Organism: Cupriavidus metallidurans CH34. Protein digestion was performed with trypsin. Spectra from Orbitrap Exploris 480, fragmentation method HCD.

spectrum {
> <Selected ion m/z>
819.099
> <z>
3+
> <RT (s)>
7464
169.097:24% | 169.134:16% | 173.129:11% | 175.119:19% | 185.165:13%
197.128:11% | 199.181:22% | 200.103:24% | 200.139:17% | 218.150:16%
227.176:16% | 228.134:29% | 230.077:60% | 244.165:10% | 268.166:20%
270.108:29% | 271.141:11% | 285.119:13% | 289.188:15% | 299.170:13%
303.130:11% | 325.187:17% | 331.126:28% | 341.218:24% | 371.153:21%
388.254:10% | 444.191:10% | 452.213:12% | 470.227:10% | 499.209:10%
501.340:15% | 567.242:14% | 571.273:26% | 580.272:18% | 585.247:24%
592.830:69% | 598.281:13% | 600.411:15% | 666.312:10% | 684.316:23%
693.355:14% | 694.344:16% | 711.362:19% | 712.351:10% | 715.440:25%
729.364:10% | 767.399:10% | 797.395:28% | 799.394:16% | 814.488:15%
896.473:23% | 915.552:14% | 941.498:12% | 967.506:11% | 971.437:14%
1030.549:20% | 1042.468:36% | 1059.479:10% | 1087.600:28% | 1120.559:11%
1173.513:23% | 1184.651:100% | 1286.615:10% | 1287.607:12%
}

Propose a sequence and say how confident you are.
DNTPAVINM[Oxidation]SIVPGDTVDVIVAAK
Confidence: 99%
Next best: none in contention

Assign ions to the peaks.
y2 +AK 218.150, y3 +A 289.188, y4 +V 388.254, y5 +I 501.340, y6 +V 600.411, y7 +D 715.440, y9 +TV 915.552, y11 +GD 1087.600, y12 +P 1184.651, y12^2 592.830, b2 +DN 230.077, b3 +T 331.126, b5 +PA 499.209, b6 +V 598.281, b7 +I 711.362, b10 +NM[Oxidation]S 1059.479, y2-18 200.139, b6-18 580.272, b7-18 693.355, b7-17 694.344, a3 303.130, int. PA 169.097, int. VP-28 169.134, int. VP 197.128, int. IN 228.134, int. PAV 268.166, int. PGD 270.108, int. PGDT 371.153, int. PGDTV 470.227

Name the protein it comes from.
Fumarate hydratase class I (fumA, Q1LL24), residues 141 to 164.

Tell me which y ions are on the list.
y2, y3, y4, y5, y6, y7, y9, y11 and y12.

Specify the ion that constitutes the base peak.
m/z 1184.651 is assigned as y12, that is, the last 12 residues (PGDTVDVIVAAK), charge 1+.